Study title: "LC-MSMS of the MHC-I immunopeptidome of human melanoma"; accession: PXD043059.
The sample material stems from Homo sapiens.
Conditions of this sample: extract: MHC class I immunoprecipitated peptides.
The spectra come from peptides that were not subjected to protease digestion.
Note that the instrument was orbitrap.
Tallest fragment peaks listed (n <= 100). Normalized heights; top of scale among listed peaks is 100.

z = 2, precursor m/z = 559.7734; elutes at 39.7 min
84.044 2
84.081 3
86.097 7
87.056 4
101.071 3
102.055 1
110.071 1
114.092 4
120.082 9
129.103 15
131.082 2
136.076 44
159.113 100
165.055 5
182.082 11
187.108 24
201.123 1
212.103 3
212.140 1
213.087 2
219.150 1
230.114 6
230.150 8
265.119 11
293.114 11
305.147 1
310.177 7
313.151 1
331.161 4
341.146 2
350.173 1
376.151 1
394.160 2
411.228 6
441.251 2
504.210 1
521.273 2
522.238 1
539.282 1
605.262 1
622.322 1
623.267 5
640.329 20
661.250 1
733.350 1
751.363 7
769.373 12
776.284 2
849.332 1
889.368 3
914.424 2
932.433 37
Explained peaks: [(182.082, "y1"), (310.177, "y2"), (411.228, "y3"), (539.282, "y4"), (640.329, "y5"), (769.373, "y6"), (932.433, "y7"), (187.108, "b2"), (350.173, "b3"), (521.273, "y4-H2O"), (622.322, "y5-H2O"), (751.363, "y6-H2O"), (914.424, "y7-H2O"), (159.113, "a2"), (212.103, "internal-TQ-H2O"), (212.140, "internal-TK-H2O"), (230.114, "internal-TQ"), (230.150, "internal-TK"), (265.119, "internal-YE-CO"), (293.114, "internal-YE"), (313.151, "internal-TQT-H2O"), (331.161, "internal-TQT"), (376.151, "internal-YET-H2O"), (394.160, "internal-YET"), (84.044, "E-H2O immonium"), (84.081, "K-NH3 immonium"), (101.071, "Q immonium"), (102.055, "E immonium"), (136.076, "Y immonium")]
ID: SVYETQTKY (firm)
Modified residues: none | Chemical formula: C50H75N11O18 | Calculated monoisotopic mass: 1117.5292 Da | Error: +2.8 ppm | Share of listed intensity explained: 82% | Backbone bonds with an ion: 7 of 8 | Observed mass: 1117.532 Da